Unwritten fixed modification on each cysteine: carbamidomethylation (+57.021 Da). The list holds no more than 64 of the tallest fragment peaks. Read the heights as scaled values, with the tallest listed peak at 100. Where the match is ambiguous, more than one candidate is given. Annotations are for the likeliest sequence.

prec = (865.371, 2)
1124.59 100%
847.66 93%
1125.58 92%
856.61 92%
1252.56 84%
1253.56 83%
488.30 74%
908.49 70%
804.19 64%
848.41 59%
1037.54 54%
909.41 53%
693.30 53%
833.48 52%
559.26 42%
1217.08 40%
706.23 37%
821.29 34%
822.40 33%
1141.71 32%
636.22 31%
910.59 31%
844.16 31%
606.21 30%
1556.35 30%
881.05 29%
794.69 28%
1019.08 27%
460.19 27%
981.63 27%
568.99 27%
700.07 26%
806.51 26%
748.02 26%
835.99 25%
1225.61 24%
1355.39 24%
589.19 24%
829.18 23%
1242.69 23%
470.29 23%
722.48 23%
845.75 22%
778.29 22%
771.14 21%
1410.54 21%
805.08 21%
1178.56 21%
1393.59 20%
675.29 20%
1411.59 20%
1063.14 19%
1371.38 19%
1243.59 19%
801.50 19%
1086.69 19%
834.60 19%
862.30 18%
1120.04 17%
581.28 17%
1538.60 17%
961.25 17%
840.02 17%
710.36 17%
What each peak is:
y4	488.30
y5	559.26
y6	722.48
y8	908.49
y9	1037.54
y10	1124.59
y11	1252.56
y13	1410.54
b6	606.21
b7	693.30
y4-H2O	470.29
y7-H2O	833.48
b5-H2O	460.19
b6-NH3	589.19
b7-H2O	675.29
b9-NH3	862.30
b15-NH3	1538.60
precursor-H2O^2	856.61
y7-H2O 13C	834.60
y11 13C	1253.56
y13 13C	1411.59
Call: DGM(+15.99)SAQSEGEYAEALR
Certainty: very strong
Modified residues: oxidation on M3 | Molecular formula: C69H108N20O30S | Calculated mass: 1728.7261 Da | Share of listed intensity explained: 42% | Backbone bonds with an ion: 8 of 15 | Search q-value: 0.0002 | Protein's organism: Ceratopteris richardii | Precursor neutral mass: 1728.727 Da | Order not fixed by the main ion series: D1-M3, S4-A5, G9-E10, E13-R16

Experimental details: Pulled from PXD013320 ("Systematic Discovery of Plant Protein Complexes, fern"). Taxonomy: Ceratopteris richardii. Native protein complexes of fern (Ceratopteris richardii) frond extract were separated by size exclusion chromatography to profile co-fractionating proteins. Runs are consecutive fractions of a single separation, with no treatment comparison. Recorded for this sample: run type: fraction series; material: frond extract; extract: native extract, size exclusion chromatography. Digestion enzyme: trypsin. The measurements were made on Orbitrap Fusion. Fragments were measured at unit resolution, so match them within 0.5 m/z.